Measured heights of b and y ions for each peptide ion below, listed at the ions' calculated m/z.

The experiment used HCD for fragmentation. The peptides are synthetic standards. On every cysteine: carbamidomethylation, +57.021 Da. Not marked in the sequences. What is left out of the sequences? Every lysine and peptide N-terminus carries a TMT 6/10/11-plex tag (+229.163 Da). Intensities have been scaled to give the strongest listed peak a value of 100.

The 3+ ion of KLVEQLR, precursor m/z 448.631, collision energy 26
175.119 64 y1
288.203 4 y2
294.218 26 b1^2+
350.760 23 b2^2+
400.294 28 b3^2+
416.262 19 y3
464.815 59 b4^2+
528.845 100 b5^2+
545.304 15 y4
585.387 65 b6^2+
644.373 13 y5
757.457 19 y6

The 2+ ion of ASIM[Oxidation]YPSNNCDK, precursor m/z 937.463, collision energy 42
301.207 53 b1
376.276 92 y1
388.239 100 b2
491.303 15 y2
501.323 61 b3
648.359 16 b4
651.333 14 y3
765.376 10 y4
811.422 3 b5
879.419 12 y5
966.451 6 y6
1063.504 34 y7
1226.567 5 y8

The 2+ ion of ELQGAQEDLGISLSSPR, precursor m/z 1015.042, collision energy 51
175.119 24 y1
272.172 17 y2
359.213 100 b1
446.236 3 y4
472.297 21 b2
559.320 2 y5
600.355 15 b3
646.352 1 y6
657.377 16 b4
728.414 7 b5
856.473 3 b6
929.541 2 y9
985.515 1 b7
1100.542 4 b8

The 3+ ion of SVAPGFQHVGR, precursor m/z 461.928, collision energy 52
175.119 30 y1
232.140 23 y2
234.638 4 y4^2+
317.202 100 b1
331.209 26 y3
416.271 77 b2
468.268 10 y4
487.308 54 b3
584.361 3 b4
596.326 3 y5
641.382 9 b5

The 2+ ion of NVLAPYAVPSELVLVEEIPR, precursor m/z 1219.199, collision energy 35
175.119 3 y1
272.172 9 y2
344.213 38 b1
385.256 10 y3
443.282 60 b2
514.298 9 y4
556.366 90 b3
627.403 100 b4
643.341 4 y5
724.456 2 b5
742.409 4 y6
855.493 4 y7
887.519 9 b6
941.520 1 y17^2+
954.562 2 y8
958.556 20 b7
1057.624 26 b8
1067.646 7 y9
1196.688 1 y10
1283.721 2 y11
1370.752 1 b11
1380.773 49 y12
1479.842 10 y13
1550.879 8 y14
1713.942 4 y15
1810.995 59 y16
1882.032 16 y17
1995.116 8 y18

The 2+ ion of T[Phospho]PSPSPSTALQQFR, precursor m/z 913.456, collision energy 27
175.119 6 y1
322.187 2 y2
411.184 100 b1
450.246 2 y3
595.269 6 b3
616.325 1 y11^2+
691.389 1 y5
762.426 1 y6
779.354 3 b5
863.473 22 y7
1047.558 5 y9
1134.590 2 y10
1231.643 11 y11
1318.675 1 y12
1415.728 34 y13

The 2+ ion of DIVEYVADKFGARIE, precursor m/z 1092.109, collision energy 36
345.197 100 b1
417.246 7 y3
458.281 70 b2
488.283 5 y4
525.319 32 y7^2+
545.304 10 y5
557.350 56 b3
686.392 85 b4
692.373 12 y6
749.417 21 y11^2+
848.472 8 b11^2+
849.456 37 b5
863.472 6 y13^2+
920.014 35 y14^2+
948.524 34 b6
962.041 36 b13^2+
1018.583 7 b14^2+
1049.630 87 y7
1134.588 37 b8
1164.657 7 y8
1235.695 19 y9
1334.763 15 y10
1497.826 10 y11
1626.869 7 y12

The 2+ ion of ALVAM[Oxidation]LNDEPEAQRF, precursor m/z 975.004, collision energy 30
301.207 64 b1
322.187 6 y2
414.291 92 b2
450.246 7 y3
513.360 99 b3
521.283 37 y4
584.397 55 b4
650.326 2 y5
731.432 14 b5
747.378 88 y6
844.516 10 b6
876.421 100 y7
892.464 13 b14^2+
958.559 6 b7
991.448 9 y8
1073.586 32 b8
1105.491 15 y9
1202.629 20 b9
1218.575 15 y10
1365.610 6 y11
1428.724 5 b11
1436.647 13 y12
1535.716 6 y13
1648.800 3 y14

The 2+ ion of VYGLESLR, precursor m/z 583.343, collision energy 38
175.119 100 y1
288.203 9 y2
329.239 59 b1
375.235 50 y3
492.302 17 b2
504.278 4 y4
549.323 43 b3
617.362 3 y5
662.407 41 b4
674.383 17 y6
791.450 46 b5
837.446 41 y7
878.482 31 b6

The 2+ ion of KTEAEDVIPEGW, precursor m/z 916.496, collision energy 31
205.097 4 y1
262.119 6 y2
391.161 4 y3
488.214 73 y4
566.816 79 b6^2+
587.428 4 b1
601.298 5 y5
616.350 83 b7^2+
672.892 67 b8^2+
688.476 1 b2
721.419 3 b9^2+
785.940 7 b10^2+
814.451 4 b11^2+
817.518 4 b3
888.555 3 b4
1017.598 5 b5
1132.625 49 b6
1231.693 64 b7
1344.777 100 b8

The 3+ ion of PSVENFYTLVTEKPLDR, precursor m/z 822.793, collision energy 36
175.119 100 y1
414.255 12 b2
429.274 38 y5^2+
493.795 8 y6^2+
500.283 50 y4
513.323 23 b3
544.319 19 y7^2+
593.853 12 y8^2+
642.366 23 b4
650.395 15 y9^2+
700.919 15 y10^2+
756.409 77 b5
782.451 12 y11^2+
857.541 27 y5
903.477 69 b6
913.006 12 y13^2+
977.528 8 y14^2+
984.048 31 b13^2+
986.583 19 y6
1027.062 4 y15^2+
1066.541 23 b7
1087.631 62 y7
1146.630 54 b16^2+
1167.588 31 b8
1186.699 50 y8
1280.672 12 b9
1299.783 23 y9
1379.741 8 b10
1400.831 23 y10
1563.894 8 y11
1609.831 4 b12